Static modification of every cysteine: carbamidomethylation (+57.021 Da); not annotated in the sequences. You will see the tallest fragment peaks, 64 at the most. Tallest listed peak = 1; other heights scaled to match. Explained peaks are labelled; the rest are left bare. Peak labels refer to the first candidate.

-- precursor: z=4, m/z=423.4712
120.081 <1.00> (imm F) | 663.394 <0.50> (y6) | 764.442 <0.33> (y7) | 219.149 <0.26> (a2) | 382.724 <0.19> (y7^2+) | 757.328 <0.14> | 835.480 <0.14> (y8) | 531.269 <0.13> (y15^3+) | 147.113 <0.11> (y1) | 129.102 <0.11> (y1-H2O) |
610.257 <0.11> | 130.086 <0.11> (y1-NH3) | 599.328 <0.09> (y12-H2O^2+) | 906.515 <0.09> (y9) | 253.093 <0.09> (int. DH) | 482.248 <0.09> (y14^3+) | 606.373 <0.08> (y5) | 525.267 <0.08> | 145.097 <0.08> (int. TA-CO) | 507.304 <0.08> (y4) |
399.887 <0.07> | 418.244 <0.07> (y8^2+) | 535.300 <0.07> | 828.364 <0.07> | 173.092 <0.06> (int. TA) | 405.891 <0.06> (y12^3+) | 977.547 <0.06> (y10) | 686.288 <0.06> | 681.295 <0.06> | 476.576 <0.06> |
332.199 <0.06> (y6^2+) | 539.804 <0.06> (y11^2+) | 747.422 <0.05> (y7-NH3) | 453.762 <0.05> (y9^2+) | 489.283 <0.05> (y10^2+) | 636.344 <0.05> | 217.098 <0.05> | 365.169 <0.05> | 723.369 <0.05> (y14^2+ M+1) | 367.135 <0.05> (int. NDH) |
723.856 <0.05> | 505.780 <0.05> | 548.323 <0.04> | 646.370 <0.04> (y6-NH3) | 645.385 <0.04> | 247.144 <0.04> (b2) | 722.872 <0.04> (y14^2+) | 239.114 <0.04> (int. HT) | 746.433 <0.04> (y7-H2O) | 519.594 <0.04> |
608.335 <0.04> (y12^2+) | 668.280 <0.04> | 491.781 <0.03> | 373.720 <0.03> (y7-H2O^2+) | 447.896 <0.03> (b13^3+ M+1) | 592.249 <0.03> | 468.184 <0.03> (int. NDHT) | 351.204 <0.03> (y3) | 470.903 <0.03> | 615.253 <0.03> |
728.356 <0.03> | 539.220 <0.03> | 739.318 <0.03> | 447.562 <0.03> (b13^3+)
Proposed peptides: {"VFNDHTAAATGVRFGK": "high, 99%"}
Modifications: none
Chemical formula: C75H115N23O22
Calculated mass: 1689.8587 Da
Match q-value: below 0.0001
From protein: Pre-mRNA-processing factor 19 (LOC113504409, A0A7E5WP71)
Organism: Trichoplusia ni
Precursor neutral mass: 1689.856 Da
Order not fixed by the main ion series: N3-D4, F14-G15

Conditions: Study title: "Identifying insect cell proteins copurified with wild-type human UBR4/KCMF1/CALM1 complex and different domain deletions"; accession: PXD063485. The sample was sourced from Trichoplusia ni. Experimental condition: strain: High Five cells; material: purified recombinant human UBR4/KCMF1/CALM1 complex with copurified insect proteins; extract: HisTrap affinity and size-exclusion purification. Digestion protease: trypsin. Setup: Orbitrap Exploris 480, HCD.